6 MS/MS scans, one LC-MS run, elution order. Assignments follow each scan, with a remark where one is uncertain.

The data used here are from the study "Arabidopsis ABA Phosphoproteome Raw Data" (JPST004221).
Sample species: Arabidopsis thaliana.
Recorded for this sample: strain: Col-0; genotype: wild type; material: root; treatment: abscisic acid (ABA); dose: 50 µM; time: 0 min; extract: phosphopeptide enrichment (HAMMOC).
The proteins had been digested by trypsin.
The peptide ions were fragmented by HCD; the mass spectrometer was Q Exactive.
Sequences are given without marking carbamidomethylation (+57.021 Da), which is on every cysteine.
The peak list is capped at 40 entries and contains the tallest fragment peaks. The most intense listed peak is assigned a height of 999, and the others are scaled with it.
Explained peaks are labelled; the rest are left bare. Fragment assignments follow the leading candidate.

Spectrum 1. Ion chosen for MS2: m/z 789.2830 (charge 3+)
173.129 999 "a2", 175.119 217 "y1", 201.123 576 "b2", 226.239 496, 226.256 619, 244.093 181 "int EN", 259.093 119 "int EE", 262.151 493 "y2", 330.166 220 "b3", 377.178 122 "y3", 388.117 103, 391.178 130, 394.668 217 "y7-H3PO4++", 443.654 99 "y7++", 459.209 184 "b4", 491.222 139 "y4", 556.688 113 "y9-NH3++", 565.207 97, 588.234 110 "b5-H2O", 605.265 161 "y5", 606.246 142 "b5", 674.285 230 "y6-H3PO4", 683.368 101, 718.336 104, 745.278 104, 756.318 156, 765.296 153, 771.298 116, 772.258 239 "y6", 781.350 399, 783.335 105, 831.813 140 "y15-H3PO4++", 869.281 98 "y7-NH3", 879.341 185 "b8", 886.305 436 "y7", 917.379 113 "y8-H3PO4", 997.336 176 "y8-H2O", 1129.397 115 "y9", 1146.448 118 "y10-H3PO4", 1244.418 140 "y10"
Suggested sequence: SLEEM[Oxidation]SGENEDNENS[Phospho]NNDSR
Match probability: 0.99
Alternatives: nothing close
Precursor neutral mass: 2364.827 Da

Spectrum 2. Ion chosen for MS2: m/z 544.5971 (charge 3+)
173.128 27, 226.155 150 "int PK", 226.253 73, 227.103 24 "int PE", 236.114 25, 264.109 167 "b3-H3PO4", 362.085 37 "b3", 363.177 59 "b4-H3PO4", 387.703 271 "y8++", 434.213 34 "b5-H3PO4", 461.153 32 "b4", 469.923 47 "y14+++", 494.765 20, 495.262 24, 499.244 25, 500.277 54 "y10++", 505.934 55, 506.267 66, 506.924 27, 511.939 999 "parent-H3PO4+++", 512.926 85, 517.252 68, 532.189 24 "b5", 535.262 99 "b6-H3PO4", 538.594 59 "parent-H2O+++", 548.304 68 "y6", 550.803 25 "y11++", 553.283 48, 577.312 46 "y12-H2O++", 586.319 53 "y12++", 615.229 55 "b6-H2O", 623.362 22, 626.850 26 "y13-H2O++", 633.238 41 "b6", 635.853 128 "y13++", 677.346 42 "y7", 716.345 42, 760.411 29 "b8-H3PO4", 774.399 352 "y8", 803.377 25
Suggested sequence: S[Phospho]GHVATPKPESGSGLK
Match probability: 0.90
Alternatives: nothing close
Precursor neutral mass: 1630.769 Da

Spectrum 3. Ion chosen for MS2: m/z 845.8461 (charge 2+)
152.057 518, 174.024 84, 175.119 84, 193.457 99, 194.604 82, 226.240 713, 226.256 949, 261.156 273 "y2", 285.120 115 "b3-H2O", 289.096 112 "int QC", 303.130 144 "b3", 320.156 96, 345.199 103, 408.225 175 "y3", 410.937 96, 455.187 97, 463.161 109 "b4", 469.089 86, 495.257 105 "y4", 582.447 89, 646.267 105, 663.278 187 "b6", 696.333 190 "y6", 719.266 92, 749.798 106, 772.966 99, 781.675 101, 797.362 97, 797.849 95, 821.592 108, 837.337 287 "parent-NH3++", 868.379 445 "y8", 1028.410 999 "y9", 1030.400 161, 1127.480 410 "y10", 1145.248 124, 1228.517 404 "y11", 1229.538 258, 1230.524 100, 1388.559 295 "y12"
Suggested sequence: SSQCTVCGDNSSFNK
Match probability: 0.99
Alternatives: nothing close
Precursor neutral mass: 1689.678 Da

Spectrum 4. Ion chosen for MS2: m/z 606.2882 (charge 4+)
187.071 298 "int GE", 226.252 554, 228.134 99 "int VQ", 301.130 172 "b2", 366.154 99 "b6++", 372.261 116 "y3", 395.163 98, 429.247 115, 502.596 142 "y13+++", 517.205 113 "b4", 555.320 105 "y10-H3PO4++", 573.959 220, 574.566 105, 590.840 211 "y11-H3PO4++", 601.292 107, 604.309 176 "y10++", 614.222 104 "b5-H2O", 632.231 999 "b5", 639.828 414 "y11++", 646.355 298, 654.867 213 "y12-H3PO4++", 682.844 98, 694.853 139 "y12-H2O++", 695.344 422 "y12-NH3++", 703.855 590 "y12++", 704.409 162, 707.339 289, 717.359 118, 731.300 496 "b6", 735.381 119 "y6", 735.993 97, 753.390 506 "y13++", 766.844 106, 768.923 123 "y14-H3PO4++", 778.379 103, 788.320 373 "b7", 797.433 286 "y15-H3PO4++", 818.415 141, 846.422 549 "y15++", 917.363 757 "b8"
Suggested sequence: HYSEDVGEVQASQEKPVS[Phospho]PKK
Match probability: 0.98
Alternatives: nothing close
Precursor neutral mass: 2421.124 Da

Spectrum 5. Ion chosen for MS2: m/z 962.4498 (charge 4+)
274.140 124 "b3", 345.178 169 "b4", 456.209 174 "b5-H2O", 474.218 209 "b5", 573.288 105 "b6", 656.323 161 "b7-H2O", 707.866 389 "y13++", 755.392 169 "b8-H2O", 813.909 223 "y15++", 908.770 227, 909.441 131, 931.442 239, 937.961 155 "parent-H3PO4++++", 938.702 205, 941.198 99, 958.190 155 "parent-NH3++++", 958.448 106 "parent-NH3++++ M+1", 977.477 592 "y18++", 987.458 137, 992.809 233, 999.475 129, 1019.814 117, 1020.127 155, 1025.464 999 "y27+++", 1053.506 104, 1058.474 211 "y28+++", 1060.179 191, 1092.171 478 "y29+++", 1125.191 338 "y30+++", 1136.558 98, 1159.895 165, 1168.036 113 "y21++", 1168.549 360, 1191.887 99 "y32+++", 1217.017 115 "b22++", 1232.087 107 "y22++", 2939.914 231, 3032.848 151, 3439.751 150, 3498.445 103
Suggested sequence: SSVAEVTVPSS[Phospho]PYKHEDPTEPDSREEESPALGAIR
Match probability: 0.65
Alternatives: SSVAEVTVPS[Phospho]SPYKHEDPTEPDSREEESPALGAIR (prob. 0.10); SSVAEVT[Phospho]VPSSPYKHEDPTEPDSREEESPALGAIR (prob. 0.05); SSVAEVTVPSSPY[Phospho]KHEDPTEPDSREEESPALGAIR (prob. 0.05)
The fragments leave the site open.
Precursor neutral mass: 3845.770 Da

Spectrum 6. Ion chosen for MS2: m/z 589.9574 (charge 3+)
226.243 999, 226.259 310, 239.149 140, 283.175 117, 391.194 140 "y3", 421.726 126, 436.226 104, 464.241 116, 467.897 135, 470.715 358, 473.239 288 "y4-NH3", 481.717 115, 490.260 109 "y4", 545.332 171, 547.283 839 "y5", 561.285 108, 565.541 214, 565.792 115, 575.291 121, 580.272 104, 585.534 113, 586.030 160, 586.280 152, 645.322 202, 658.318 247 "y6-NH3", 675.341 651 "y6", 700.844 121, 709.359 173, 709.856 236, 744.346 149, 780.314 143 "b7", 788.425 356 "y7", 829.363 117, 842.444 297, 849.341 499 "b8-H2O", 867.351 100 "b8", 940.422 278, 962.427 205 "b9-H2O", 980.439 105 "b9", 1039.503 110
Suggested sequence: S[Phospho]PSSDLLSILQGVTDR
Match probability: 0.70
Alternatives: SPSS[Phospho]DLLSILQGVTDR (prob. 0.10); SPS[Phospho]SDLLSILQGVTDR (prob. 0.10)
The fragments leave the site open.
Precursor neutral mass: 1766.850 Da